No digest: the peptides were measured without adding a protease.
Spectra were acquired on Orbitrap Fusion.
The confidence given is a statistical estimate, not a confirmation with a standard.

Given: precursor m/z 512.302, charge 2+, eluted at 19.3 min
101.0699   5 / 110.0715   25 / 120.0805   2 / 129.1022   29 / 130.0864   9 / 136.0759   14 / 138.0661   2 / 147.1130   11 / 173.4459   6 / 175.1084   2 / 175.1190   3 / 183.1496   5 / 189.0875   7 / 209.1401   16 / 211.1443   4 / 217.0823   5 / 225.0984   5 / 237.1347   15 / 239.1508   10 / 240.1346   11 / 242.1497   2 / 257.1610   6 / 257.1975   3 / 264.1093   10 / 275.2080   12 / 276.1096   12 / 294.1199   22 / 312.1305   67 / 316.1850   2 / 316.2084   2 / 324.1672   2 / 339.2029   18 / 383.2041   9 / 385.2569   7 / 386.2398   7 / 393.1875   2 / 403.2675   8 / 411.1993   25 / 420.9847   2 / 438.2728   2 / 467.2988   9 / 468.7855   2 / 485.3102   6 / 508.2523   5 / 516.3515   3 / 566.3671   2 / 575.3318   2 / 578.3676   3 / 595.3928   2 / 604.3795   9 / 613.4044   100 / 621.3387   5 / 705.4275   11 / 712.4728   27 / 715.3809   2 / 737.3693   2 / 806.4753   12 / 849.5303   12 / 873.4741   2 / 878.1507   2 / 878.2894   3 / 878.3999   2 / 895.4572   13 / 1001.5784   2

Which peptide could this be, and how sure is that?
SSHVPIQKK [99%]

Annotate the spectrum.
| m/z | ion |
|---|---|
| 101.0699 | imm Q |
| 110.0715 | imm H |
| 129.1022 | y1-H2O |
| 130.0864 | y1-NH3 |
| 147.1130 | y1 |
| 183.1496 | internal PI-CO |
| 209.1401 | internal HV-CO |
| 211.1443 | internal PI |
| 225.0984 | internal SH |
| 237.1347 | internal HV |
| 242.1497 | internal IQ |
| 257.1610 | internal QK |
| 257.1975 | y2-H2O |
| 275.2080 | y2 |
| 294.1199 | b3-H2O |
| 312.1305 | b3 |
| 324.1672 | internal SHV |
| 339.2029 | internal PIQ |
| 383.2041 | a4 |
| 385.2569 | y3-H2O |
| 386.2398 | y3-NH3 |
| 393.1875 | b4-H2O |
| 403.2675 | y3 |
| 411.1993 | b4 |
| 438.2728 | internal VPIQ |
| 467.2988 | internal PIQK |
| 468.7855 | y8^2+ |
| 508.2523 | b5 |
| 516.3515 | y4 |
| 613.4044 | y5 |
| 621.3387 | b6 |
| 712.4728 | y6 |
| 849.5303 | y7 |

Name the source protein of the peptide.
Cullin-4B (CUL4B, Q13620), residues 110 to 118.

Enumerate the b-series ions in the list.
b3, b4, b5 and b6.